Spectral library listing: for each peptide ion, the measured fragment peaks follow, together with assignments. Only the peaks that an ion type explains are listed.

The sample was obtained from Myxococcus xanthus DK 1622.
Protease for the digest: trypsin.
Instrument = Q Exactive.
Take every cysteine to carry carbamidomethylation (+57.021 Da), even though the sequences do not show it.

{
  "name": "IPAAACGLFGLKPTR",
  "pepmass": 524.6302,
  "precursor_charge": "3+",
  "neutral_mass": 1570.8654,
  "mz": [115.09, 120.08, 133.04, 141.10, 143.08, 169.10, 175.12, 183.15, 211.14, 240.13, 311.17, 373.22, 409.75, 486.93, 494.80, 501.31, 528.22, 574.82, 610.33, 641.31, 645.85, 671.42, 681.37, 729.89, 818.49, 988.60, 1148.62],
  "intensity": [67, 999, 61, 296, 94, 315, 378, 130, 117, 176, 66, 313, 101, 277, 50, 148, 49, 193, 185, 73, 310, 289, 290, 86, 270, 112, 80],
  "assignment": ["int. AA-CO", "imm F", "imm C(cam)", "int. PA-CO", "int. AA", "int. PA", "y(1)", "a(2)", "b(2)", "int. PAA", "int. PAAA", "y(3)", "y(7) 2+", "y(14) 3+", "y(9) 2+", "y(4)", "int. PAAACG", "y(10) 2+", "y(11) 2+", "b(7)", "y(12) 2+", "y(6)", "y(13) 2+", "y(14) 2+", "y(7)", "y(9)", "y(10)"]
}
Estimated probability: 99%

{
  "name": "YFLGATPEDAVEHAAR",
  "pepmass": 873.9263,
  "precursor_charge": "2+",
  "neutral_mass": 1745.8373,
  "mz": [120.08, 136.08, 171.11, 173.09, 175.12, 212.10, 230.11, 233.17, 242.15, 246.16, 261.16, 283.14, 311.14, 317.19, 318.18, 343.20, 389.22, 424.22, 454.25, 481.24, 524.29, 547.76, 552.28, 583.29, 598.29, 624.80, 635.32, 653.32, 662.32, 682.36, 709.85, 718.86, 753.40, 864.92, 868.43, 997.47, 1077.50, 1094.52, 1195.57, 1266.60, 1305.62, 1323.63, 1436.71],
  "intensity": [115, 239, 50, 26, 68, 28, 60, 26, 61, 39, 28, 491, 442, 48, 43, 47, 45, 38, 122, 35, 53, 195, 38, 71, 82, 24, 52, 44, 37, 44, 45, 60, 181, 35, 81, 42, 34, 999, 293, 81, 34, 307, 116],
  "assignment": ["imm F", "imm Y", "int. LG", "int. AT", "y(1)", "int. GAT-H2O", "int. GAT", "int. FL-CO", "int. LGA", "y(2)", "int. FL", "a(2)", "b(2)", "y(3)", "int. FLG", "int. LGAT", "int. FLGA", "b(3)", "y(4)", "b(4)", "a(5)", "y(10) 2+", "b(5)", "y(5)", "y(11) 2+", "y(12)-H2O 2+", "b(6)-H2O", "b(6)", "y(13) 2+", "y(6)", "y(14)-H2O 2+", "y(14) 2+", "y(7)", "parent-H2O 2+", "y(8)", "y(9)", "y(10)-NH3", "y(10)", "y(11)", "y(12)", "y(13)-H2O", "y(13)", "y(14)"]
}
Estimated probability: 99%

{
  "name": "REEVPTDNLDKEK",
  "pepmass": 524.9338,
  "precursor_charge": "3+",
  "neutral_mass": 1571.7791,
  "mz": [129.10, 130.09, 147.11, 171.11, 181.10, 199.11, 200.14, 228.13, 230.08, 244.13, 258.14, 276.16, 286.15, 296.12, 314.13, 343.16, 355.16, 356.68, 373.17, 373.71, 387.20, 404.25, 415.19, 428.18, 486.27, 497.24, 514.26, 519.28, 521.27, 521.75, 530.27, 632.36, 684.37, 694.35, 712.36, 729.37, 746.40, 827.39, 844.41, 861.43, 913.43, 924.40, 941.43, 945.46, 962.48, 1042.51, 1059.53, 1169.55],
  "intensity": [267, 85, 120, 84, 53, 34, 33, 23, 38, 72, 75, 61, 56, 62, 55, 23, 29, 30, 39, 25, 58, 110, 697, 23, 242, 23, 999, 186, 22, 29, 61, 88, 24, 29, 53, 38, 125, 167, 69, 134, 21, 18, 85, 57, 106, 29, 33, 29],
  "assignment": ["y(1)-H2O", "y(1)-NH3", "y(1)", "int. PT-CO", "int. PT-H2O", "int. PT", "int. NL-CO", "int. NL", "int. DN", "int. DK", "y(2)-H2O", "y(2)", "b(2)", "int. PTD-H2O", "int. PTD", "int. DNL", "int. DKE-H2O", "b(6) 2+", "int. DKE", "y(6) 2+", "a(3)", "y(3)", "b(3)", "int. PTDN", "a(4)", "b(4)-NH3", "b(4)", "y(4)", "y(9)-H2O 2+", "y(9)-NH3 2+", "y(9) 2+", "y(5)", "a(6)", "b(6)-H2O", "b(6)", "y(6)-NH3", "y(6)", "b(7)", "y(7)-NH3", "y(7)", "a(8)", "b(8)-NH3", "b(8)", "y(8)-NH3", "y(8)", "y(9)-NH3", "y(9)", "b(10)"]
}
Estimated probability: 99%

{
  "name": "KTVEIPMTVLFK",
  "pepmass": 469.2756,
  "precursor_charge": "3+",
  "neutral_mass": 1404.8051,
  "mz": [101.11, 102.06, 104.05, 120.08, 129.10, 130.09, 147.11, 173.13, 201.11, 201.12, 212.14, 213.12, 213.16, 229.10, 229.12, 233.16, 261.16, 294.18, 314.21, 330.16, 407.26, 409.23, 418.24, 429.22, 440.25, 458.26, 506.33, 542.30, 543.35, 553.33, 571.35, 607.38, 720.41, 738.42, 817.46, 835.47],
  "intensity": [56, 65, 195, 816, 733, 288, 536, 310, 293, 439, 64, 170, 73, 216, 143, 72, 58, 608, 179, 154, 429, 178, 511, 133, 187, 636, 138, 121, 228, 181, 999, 591, 67, 373, 116, 320],
  "assignment": ["a(1)", "imm E", "imm M", "imm F", "y(1)-H2O", "y(1)-NH3", "y(1)", "int. TV-CO", "int. PM-CO", "int. TV", "b(2)-H2O", "b(2)-NH3", "int. VL", "int. PM", "int. VE", "int. LF-CO", "int. LF", "y(2)", "int. TVL", "int. TVE", "y(3)", "y(7)-H2O 2+", "y(7) 2+", "int. PMTV", "b(4)-H2O", "b(4)", "y(4)", "int. PMTVL", "a(5)", "b(5)-H2O", "b(5)", "y(5)", "y(6)-H2O", "y(6)", "y(7)-H2O", "y(7)"]
}
Estimated probability: 99%

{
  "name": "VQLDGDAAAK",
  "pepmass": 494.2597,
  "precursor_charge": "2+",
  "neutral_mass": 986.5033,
  "mz": [72.08, 84.05, 84.08, 86.10, 101.07, 129.10, 130.09, 147.11, 200.14, 201.12, 211.11, 218.15, 228.13, 229.12, 289.19, 359.12, 360.22, 435.72, 532.27, 647.30, 760.38, 871.42],
  "intensity": [999, 80, 49, 137, 67, 86, 20, 60, 44, 41, 117, 65, 234, 23, 51, 24, 72, 80, 87, 112, 223, 54],
  "assignment": ["imm V", "imm Q-NH3", "imm K-NH3", "imm L/I", "imm Q", "y(1)-H2O", "y(1)-NH3", "y(1)", "a(2)", "y(2)-NH3", "b(2)-NH3", "y(2)", "b(2)", "int. LD", "y(3)", "int. DGDA", "y(4)", "y(9)-H2O 2+", "y(6)", "y(7)", "y(8)", "y(9)-NH3"]
}
Estimated probability: 99%

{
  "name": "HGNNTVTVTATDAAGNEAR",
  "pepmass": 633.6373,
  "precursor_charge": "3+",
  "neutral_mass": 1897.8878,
  "mz": [145.10, 173.09, 173.13, 175.12, 201.12, 217.08, 246.16, 262.61, 303.14, 312.15, 353.67, 362.67, 403.20, 453.73, 462.73, 489.24, 506.21, 524.22, 546.26, 605.28, 617.29, 623.29, 688.34, 706.32, 724.34, 803.37, 904.41, 906.44, 975.45, 1058.49, 1076.50],
  "intensity": [135, 177, 152, 361, 113, 111, 419, 167, 156, 117, 496, 519, 148, 154, 190, 156, 155, 159, 999, 353, 850, 686, 846, 568, 322, 500, 748, 172, 350, 146, 336],
  "assignment": ["int. TA-CO", "int. TA", "int. TV-CO", "y(1)", "int. TV", "int. TD", "y(2)", "b(5) 2+", "b(6)-H2O 2+", "b(6) 2+", "b(7)-H2O 2+", "b(7) 2+", "b(8)-H2O 2+", "b(9)-H2O 2+", "b(9) 2+", "y(4)", "b(5)-H2O", "b(5)", "y(5)", "b(6)-H2O", "y(6)", "b(6)", "y(7)", "b(7)-H2O", "b(7)", "y(8)", "y(9)", "b(9)-H2O", "y(10)", "y(11)-H2O", "y(11)"]
}
Estimated probability: 99%